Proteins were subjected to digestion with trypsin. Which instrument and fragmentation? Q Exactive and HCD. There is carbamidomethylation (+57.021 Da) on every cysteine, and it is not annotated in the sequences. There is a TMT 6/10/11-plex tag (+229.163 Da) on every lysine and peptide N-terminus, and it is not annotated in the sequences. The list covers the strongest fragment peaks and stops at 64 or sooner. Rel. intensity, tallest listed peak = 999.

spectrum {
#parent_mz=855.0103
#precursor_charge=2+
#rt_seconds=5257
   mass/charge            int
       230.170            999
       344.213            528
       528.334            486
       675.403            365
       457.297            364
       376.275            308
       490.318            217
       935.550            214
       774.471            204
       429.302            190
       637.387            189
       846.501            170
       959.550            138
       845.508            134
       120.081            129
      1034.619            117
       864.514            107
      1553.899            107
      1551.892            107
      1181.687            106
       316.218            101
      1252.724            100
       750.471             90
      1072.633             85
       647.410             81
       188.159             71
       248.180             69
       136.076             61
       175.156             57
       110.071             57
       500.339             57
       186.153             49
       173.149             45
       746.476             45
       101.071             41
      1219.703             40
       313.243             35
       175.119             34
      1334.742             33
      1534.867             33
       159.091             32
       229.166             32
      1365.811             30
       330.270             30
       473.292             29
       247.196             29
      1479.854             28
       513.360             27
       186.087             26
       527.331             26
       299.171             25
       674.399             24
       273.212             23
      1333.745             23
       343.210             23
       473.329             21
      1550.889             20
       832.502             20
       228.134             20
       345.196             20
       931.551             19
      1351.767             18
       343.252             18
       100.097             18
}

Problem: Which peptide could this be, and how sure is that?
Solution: NLAFVANLFNK
How sure: almost certain, 99%

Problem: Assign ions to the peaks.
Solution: {"376.275": "y1", "490.318": "y2", "637.387": "y3", "750.471": "y4", "864.514": "y5", "935.550": "y6", "1034.619": "y7", "1181.687": "y8", "1252.724": "y9", "1365.811": "y10", "344.213": "b1", "457.297": "b2", "528.334": "b3", "675.403": "b4", "774.471": "b5", "845.508": "b6", "959.550": "b7", "1072.633": "b8", "1219.703": "b9", "1333.745": "b10", "473.292": "y2-NH3", "316.218": "a1", "429.302": "a2", "500.339": "a3", "647.410": "a4", "746.476": "a5", "931.551": "a7", "846.501": "prec-NH3^2+", "186.087": "int. AN", "228.134": "int. NL", "299.171": "int. ANL", "120.081": "imm. F", "230.170": "tag ion", "1334.742": "b10 13C"}